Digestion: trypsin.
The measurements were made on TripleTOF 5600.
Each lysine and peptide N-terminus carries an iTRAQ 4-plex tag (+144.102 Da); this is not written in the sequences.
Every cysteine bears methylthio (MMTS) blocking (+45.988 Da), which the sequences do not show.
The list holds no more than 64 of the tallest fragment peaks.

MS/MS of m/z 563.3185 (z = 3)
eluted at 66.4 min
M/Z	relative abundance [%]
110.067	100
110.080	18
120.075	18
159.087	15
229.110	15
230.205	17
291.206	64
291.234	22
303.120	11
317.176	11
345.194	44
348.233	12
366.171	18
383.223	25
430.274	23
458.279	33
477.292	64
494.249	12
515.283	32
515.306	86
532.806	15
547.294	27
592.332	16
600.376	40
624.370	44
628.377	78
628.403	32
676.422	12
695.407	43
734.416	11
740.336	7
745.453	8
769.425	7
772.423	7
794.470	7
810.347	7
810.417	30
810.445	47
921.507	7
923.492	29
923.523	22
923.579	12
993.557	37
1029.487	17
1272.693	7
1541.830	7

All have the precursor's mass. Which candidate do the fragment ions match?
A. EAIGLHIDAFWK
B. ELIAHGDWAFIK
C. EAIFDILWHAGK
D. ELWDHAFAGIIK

EAIGLHIDAFWK, choice A. Matched ions (b and y): 11 for A, 2 for B, 3 for C and 0 for D.

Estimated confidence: firm, 99%
Annotated peaks: b2 345.194; b6^2+ 383.223; a3 430.274; b3 458.279; y2 477.292; b4 515.306; b9^2+ 532.806; y3 624.370; b5 628.377; y4 695.407; y5 810.417; y6 923.523; b8 993.557